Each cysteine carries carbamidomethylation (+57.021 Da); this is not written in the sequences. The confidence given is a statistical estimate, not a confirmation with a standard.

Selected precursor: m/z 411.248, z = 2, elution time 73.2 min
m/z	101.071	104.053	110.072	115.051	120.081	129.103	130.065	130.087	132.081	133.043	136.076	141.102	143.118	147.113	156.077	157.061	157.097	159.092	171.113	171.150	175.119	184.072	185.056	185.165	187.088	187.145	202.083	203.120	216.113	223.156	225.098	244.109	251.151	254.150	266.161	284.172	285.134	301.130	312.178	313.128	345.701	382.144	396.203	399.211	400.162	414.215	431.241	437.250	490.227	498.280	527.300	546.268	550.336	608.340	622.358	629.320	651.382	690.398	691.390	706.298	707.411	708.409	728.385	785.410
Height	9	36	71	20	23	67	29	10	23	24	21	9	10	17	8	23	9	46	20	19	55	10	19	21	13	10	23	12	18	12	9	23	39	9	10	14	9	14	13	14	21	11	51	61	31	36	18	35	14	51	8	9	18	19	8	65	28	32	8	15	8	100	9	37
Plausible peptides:
1. IGTLYVR [high]
Mods: none
Explained intensity: 23%
Bonds covered: 5 of 6
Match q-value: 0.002
Protein match: Selenocysteine lyase (SCLY, A0A8V1A7S2)
Organism: Gallus gallus
Precursor neutral mass: 820.481 Da
Residues whose order the peaks leave open: Y5-V6
Fragment assignments:
immonium Y	136.076
a2	143.118
b2	171.113
y1	175.119
b3-H2O	254.150
y6-H2O(2+)	345.701
y3	437.250
y4	550.336
y5	651.382
y6-H2O	690.398
y6	708.409

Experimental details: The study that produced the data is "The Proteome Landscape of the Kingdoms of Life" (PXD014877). Peptides were produced with trypsin as the protease. These are HCD spectra acquired on Q Exactive.